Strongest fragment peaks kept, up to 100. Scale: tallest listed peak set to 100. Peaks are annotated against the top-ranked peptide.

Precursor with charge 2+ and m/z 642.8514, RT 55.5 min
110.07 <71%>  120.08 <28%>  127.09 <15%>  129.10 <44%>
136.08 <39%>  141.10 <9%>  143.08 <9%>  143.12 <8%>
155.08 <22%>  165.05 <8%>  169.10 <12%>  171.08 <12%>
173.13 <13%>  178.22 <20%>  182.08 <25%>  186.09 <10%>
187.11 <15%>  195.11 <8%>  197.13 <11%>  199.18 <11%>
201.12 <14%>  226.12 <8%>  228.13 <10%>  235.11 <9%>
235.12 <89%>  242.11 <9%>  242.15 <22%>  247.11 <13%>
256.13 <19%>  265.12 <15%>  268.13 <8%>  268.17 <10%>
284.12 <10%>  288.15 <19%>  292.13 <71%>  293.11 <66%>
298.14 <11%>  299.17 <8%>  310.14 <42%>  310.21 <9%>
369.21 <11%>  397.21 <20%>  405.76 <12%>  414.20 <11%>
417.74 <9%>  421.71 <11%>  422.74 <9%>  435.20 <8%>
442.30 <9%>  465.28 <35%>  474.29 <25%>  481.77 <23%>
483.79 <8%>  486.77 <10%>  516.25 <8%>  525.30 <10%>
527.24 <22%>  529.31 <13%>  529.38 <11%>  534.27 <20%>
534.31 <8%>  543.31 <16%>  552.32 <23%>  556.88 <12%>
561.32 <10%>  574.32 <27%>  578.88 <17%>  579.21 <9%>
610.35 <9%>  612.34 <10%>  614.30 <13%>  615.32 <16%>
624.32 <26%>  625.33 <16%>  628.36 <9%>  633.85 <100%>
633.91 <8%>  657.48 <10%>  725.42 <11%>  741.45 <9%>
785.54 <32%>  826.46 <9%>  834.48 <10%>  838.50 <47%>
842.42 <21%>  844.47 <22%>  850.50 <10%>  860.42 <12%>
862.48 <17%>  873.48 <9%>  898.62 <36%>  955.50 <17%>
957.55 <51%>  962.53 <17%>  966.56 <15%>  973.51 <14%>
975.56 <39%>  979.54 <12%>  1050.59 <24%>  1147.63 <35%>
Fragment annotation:
182.08,y1 +Y
310.14,y2 +Q
850.50,y7
979.54,y8 +E
1050.59,y9 +A
1147.63,y10 +P
574.32,y10 2+
235.12,b2 +HP
435.20,b4 +AE
534.27,b5 +V
862.48,b8 +KSL
975.56,b9 +I
552.32,b10 2+ +Q
292.13,y2-H2O
293.11,y2-NH3
288.15,b3-H2O
516.25,b5-H2O
844.47,b8-H2O
422.74,b8-H2O 2+
957.55,b9-H2O
543.31,b10-H2O 2+
834.48,a8
633.85,p-H2O 2+
141.10,int(PA-CO)
169.10,int(PA)
173.13,int(SL-CO)
201.12,int(SL)
242.15,int(IQ)
298.14,int(PAE)
397.21,int(PAEV)
442.30,int(KSLI)
525.30,int(PAEVK)
612.34,int(PAEVKS)
110.07,imm H
136.08,imm Y
Candidate: HPAEVKSLIQY
Estimated probability: 99%
Alternative assignments: nothing close
PTMs: none; Molecular formula: C59H93N15O17; Bond coverage: 8 of 10; Source protein: Spatacsin (SPG11, Q96JI7); Protein positions: 1384-1394; Neutral mass: 1283.688 Da; Order not fixed by the main ion series: K6-L8

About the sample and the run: The sample originates from Homo sapiens. Conditions of this sample: extract: HLA-I bound peptides (immunoprecipitation). No enzymatic digestion preceded the measurement of these peptides. Acquisition: HCD on Orbitrap Fusion Lumos.